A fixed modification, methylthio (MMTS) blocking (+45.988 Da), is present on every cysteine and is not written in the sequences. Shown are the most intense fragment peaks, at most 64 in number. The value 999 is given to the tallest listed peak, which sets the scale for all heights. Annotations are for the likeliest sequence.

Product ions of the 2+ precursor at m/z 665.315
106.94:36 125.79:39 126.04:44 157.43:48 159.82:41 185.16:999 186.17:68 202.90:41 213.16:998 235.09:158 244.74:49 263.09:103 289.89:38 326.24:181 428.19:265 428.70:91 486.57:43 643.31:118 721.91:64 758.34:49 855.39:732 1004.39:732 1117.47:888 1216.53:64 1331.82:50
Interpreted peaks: 643.31 y(5), 758.34 y(6) +D, 855.39 y(7) +P, 428.19 y(7)++, 1004.39 y(8) +C, 1117.47 y(9) +I, 1216.53 y(10) +V, 213.16 b(2) +LV, 326.24 b(3) +I, 185.16 a(2), 235.09 internal-IC-CO, 263.09 internal-IC, 186.17 a(2) isotope
Proposed peptides:
1) LVICPDEGFYK, 99%
Theoretical neutral mass: 1328.6145 Da
Share of listed intensity explained: 90%
Bond coverage: 6 of 10
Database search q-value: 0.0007
Species: Homo sapiens

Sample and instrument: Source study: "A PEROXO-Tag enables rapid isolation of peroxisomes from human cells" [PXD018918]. The biological source of the sample is Homo sapiens. Recorded for this sample: strain: HEK293T; material: whole-cell lysate; extract: none (whole-cell digest); pool: Control-PEROXO and HA-PEROXO cells combined, high pH fractionated. The peptides result from digestion with trypsin. What were the spectra measured on? Q Exactive HF-X.